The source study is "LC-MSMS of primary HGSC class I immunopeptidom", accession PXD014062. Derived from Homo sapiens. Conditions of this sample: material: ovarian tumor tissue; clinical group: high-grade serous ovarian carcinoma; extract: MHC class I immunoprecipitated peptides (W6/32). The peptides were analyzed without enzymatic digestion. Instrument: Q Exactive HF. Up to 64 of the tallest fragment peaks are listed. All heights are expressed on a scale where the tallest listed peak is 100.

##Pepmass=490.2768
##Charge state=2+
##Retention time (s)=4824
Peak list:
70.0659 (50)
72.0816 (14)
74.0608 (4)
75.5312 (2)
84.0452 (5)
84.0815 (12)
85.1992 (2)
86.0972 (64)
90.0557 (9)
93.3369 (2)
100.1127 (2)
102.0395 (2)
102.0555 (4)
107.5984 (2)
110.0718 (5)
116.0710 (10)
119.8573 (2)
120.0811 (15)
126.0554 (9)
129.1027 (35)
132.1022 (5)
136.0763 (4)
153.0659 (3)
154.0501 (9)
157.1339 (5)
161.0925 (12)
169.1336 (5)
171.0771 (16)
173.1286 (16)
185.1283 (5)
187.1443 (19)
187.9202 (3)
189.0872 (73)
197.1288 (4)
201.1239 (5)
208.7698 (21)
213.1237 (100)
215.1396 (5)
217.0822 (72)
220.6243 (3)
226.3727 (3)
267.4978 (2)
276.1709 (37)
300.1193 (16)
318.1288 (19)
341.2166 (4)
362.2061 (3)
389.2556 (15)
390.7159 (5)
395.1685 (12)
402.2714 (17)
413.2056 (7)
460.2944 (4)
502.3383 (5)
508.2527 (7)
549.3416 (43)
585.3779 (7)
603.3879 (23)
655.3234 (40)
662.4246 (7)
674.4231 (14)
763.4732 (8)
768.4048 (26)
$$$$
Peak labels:
- 90.0557: y1
- 161.0925: y2
- 402.2714: y4
- 549.3416: y5
- 662.4246: y6
- 763.4732: y7
- 217.0822: b2
- 318.1288: b3
- 300.1193: b3-H2O
- 413.2056: b4-H2O
- 189.0872: a2
- 362.2061: internal TIF
- 389.2556: internal IFK
- 460.2944: internal FKLA
- 502.3383: internal IFKL
- 74.0608: T immonium
- 84.0452: E-H2O immonium
- 84.0815: K-NH3 immonium
- 86.0972: L/I immonium
- 102.0555: E immonium
- 120.0811: F immonium
Candidate: SETIFKLAA - 0.99
PTMs: none
Elemental formula: C45H74N10O14
Error: +0.5 ppm
Explained intensity: 43%
Protein: FERM domain-containing protein 4B (FRMD4B, Q9Y2L6)
Precursor neutral mass: 978.539 Da